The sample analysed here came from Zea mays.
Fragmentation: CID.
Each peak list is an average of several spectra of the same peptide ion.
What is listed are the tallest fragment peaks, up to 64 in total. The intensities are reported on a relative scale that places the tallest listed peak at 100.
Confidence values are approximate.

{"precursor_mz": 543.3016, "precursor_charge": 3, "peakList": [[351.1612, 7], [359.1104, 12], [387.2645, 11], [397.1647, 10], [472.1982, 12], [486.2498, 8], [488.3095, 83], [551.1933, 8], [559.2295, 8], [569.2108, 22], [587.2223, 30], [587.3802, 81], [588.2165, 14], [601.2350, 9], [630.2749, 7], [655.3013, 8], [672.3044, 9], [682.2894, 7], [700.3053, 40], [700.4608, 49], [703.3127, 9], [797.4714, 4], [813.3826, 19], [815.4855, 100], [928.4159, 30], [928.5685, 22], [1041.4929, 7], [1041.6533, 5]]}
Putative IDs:
1) EVADGDILDLVTLVR (near certain, 99%)
Molecular formula: C71H122N18O25
Bonds covered: 8 of 14
Annotated peaks:
815.4855 → y7
488.3095 → y4
587.3802 → y5
700.4608 → y6
700.3053 → b7
928.4159 → b9
587.2223 → b6
569.2108 → b6-H2O
928.5685 → y8
813.3826 → b8
588.2165 → b6 isotope
472.1982 → b5
359.1104 → int(ADGD)
387.2645 → y3
397.1647 → b4-H2O
672.3044 → a7
559.2295 → a6
1041.4929 → b10
682.2894 → b7-H2O
1041.6533 → y9
797.4714 → y7-H2O